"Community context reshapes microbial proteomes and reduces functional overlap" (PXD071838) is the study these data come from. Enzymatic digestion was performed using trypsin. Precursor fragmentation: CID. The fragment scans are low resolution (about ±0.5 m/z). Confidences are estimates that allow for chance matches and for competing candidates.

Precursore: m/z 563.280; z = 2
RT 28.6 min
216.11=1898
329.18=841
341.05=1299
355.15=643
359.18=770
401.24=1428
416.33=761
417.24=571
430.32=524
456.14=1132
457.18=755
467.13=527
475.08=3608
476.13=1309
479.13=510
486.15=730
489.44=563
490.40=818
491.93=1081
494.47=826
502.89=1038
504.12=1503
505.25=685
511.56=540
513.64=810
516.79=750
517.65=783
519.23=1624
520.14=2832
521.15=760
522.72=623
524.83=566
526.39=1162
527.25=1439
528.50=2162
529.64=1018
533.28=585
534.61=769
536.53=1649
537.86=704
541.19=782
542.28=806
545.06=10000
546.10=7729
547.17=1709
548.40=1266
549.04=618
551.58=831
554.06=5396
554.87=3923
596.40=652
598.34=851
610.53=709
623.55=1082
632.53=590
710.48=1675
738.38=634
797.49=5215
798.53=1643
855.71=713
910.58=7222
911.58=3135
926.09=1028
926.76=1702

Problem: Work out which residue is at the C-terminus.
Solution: R, arginine.

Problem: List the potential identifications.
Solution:
#1 SQLSSEGYVR, probability 0.99

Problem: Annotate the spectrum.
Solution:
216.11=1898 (b2)
329.18=841 (b3)
341.05=1299 (?)
355.15=643 (?)
359.18=770 (?)
401.24=1428 (?)
416.33=761 (b4)
417.24=571 (?)
430.32=524 (?)
456.14=1132 (y8(2+))
457.18=755 (?)
467.13=527 (?)
475.08=3608 (?)
476.13=1309 (?)
479.13=510 (?)
486.15=730 (?)
489.44=563 (?)
490.40=818 (?)
491.93=1081 (?)
494.47=826 (y4)
502.89=1038 (?)
504.12=1503 (?)
505.25=685 (?)
511.56=540 (?)
513.64=810 (?)
516.79=750 (?)
517.65=783 (?)
519.23=1624 (?)
520.14=2832 (y9(2+))
521.15=760 (?)
522.72=623 (?)
524.83=566 (?)
526.39=1162 (?)
527.25=1439 (?)
528.50=2162 (?)
529.64=1018 (?)
533.28=585 (?)
534.61=769 (?)
536.53=1649 (?)
537.86=704 (?)
541.19=782 (?)
542.28=806 (?)
545.06=10000 (?)
546.10=7729 (?)
547.17=1709 (?)
548.40=1266 (?)
549.04=618 (?)
551.58=831 (?)
554.06=5396 (precursor-H2O(2+))
554.87=3923 (?)
596.40=652 (?)
598.34=851 (?)
610.53=709 (?)
623.55=1082 (y5)
632.53=590 (b6)
710.48=1675 (y6)
738.38=634 (?)
797.49=5215 (y7)
798.53=1643 (y7 13C)
855.71=713 (?)
910.58=7222 (y8)
911.58=3135 (y8 13C)
926.09=1028 (?)
926.76=1702 (?)